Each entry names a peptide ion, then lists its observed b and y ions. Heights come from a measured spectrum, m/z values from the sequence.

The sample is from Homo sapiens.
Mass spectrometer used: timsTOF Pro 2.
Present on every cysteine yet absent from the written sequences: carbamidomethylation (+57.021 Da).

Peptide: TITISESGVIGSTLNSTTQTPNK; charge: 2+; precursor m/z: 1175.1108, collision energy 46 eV
[358.21:100] y3
[459.26:81] y4
[587.31:88] y5
[645.35:74] b6
[688.36:72] y6
[732.38:76] b7
[789.40:55] b8
[789.41:28] y7
[888.47:65] b9
[990.49:51] y9
[1001.55:57] b10
[1058.57:54] b11
[1103.57:66] y10
[1145.60:39] b12
[1204.62:78] y11
[1348.67:28] y13
[1461.75:49] y14

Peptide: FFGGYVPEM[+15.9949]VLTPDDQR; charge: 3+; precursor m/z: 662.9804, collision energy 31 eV
[303.18:66] y2
[352.17:59] b3
[366.17:71] y6++
[418.20:59] y3
[533.23:54] y4
[572.25:48] b5
[610.28:53] y10++
[630.28:100] y5
[658.81:94] y11++
[671.32:60] b6
[731.33:56] y6
[844.42:43] y7
[943.48:48] y8
[1044.45:32] b9
[1143.52:31] b10
[1256.60:35] b11

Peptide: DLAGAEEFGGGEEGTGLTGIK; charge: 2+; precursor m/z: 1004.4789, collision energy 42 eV
[300.16:81] b3
[317.22:61] y3
[418.27:78] y4
[428.21:99] b5
[531.35:6] y5
[557.26:92] b6
[588.37:63] y6
[686.30:100] b7
[689.42:59] y7
[746.44:79] y8
[833.37:29] b8
[875.48:51] y9
[890.39:71] b9
[947.41:58] b10
[1004.43:87] b11
[1004.53:44] y10
[1061.55:53] y11
[1118.57:74] y12
[1133.47:45] b12
[1175.59:47] y13
[1262.52:66] b13
[1322.66:71] y14
[1451.70:46] y15

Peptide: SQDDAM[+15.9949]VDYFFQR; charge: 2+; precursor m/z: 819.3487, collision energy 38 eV
[303.18:45] y2
[331.12:95] b3
[446.15:60] b4
[450.25:86] y3
[517.19:75] b5
[597.31:63] y4
[664.22:15] b6
[760.38:100] y5
[763.29:84] b7
[875.40:95] y6
[878.32:57] b8
[974.47:50] y7
[1121.51:69] y8
[1192.55:42] y9
[1307.57:58] y10
[1422.60:98] y11

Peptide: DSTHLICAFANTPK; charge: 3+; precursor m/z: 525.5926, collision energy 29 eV
[244.17:63] y2
[277.63:59] b5++
[345.21:71] y3
[441.17:29] b4
[449.71:100] b8++
[459.26:45] y4
[511.26:51] y9++
[530.29:64] y5
[554.26:41] b5
[666.31:19] b12++
[667.34:48] b6
[677.36:68] y6
[686.86:49] y12++
[748.40:30] y7
[827.37:25] b7
[898.41:50] b8
[908.43:24] y8
[1021.51:38] y9

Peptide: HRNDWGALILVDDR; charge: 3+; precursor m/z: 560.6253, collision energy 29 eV
[355.16:100] b5++
[504.24:35] y4
[532.28:44] b9++
[617.33:87] y5
[730.41:63] y6
[766.34:42] b6
[837.38:44] b7
[843.49:29] y7
[1063.54:5] b9

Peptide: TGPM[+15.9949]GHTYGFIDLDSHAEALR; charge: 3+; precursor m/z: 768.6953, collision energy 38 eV
[348.69:92] y6++
[392.21:100] y7++
[449.72:97] y8++
[488.28:27] y4
[506.26:81] y9++
[559.32:56] y5
[563.78:95] y10++
[597.24:57] b6
[647.28:66] b12++
[696.38:36] y6
[783.41:33] y7
[873.38:68] b16++
[898.44:60] y8
[918.38:36] b9
[951.46:54] y17++
[1065.45:42] b10
[1239.63:21] y11